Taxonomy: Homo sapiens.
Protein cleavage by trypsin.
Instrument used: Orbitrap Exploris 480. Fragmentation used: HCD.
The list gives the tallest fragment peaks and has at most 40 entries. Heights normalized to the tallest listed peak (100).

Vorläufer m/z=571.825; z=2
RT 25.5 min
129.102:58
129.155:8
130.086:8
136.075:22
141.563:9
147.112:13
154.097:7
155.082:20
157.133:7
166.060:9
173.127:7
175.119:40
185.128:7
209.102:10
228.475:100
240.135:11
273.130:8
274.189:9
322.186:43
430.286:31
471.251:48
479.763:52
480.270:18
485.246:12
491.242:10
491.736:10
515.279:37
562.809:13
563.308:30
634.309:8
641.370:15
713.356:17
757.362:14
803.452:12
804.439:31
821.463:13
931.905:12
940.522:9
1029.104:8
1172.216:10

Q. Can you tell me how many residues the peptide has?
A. Peptide length = 9 residues.

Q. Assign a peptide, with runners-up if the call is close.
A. LAHYIDRVR
Match probability: 0.99

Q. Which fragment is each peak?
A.
| m/z | ion |
|---|---|
| 175.12 | y(1) +R |
| 274.19 | y(2) +V |
| 430.29 | y(3) +R |
| 821.46 | y(6) +YID |
| 479.76 | y(7)²⁺ +H |
| 515.28 | y(8)²⁺ +A |
| 185.13 | b(2) +LA |
| 322.19 | b(3) +H |
| 485.25 | b(4) +Y |
| 713.36 | b(6) +ID |
| 641.37 | y(5)-NH3 |
| 803.45 | y(6)-H2O |
| 804.44 | y(6)-NH3 |
| 940.52 | y(7)-H2O |
| 471.25 | y(7)-NH3²⁺ |
| 157.13 | a(2) |
| 562.81 | prec-H2O²⁺ |
| 563.31 | prec-NH3²⁺ |
| 209.10 | int(AH) |
| 136.08 | imm. Y |

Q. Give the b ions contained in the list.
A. b2, b3, b4 and b6.

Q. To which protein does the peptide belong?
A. Lamin-B2 (LMNB2, Q03252), residues 57 to 65.

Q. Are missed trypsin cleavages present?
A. Cleavage did not occur after R7; the total is 1.

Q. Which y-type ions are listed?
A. y1, y2, y3, y6, y7 and y8.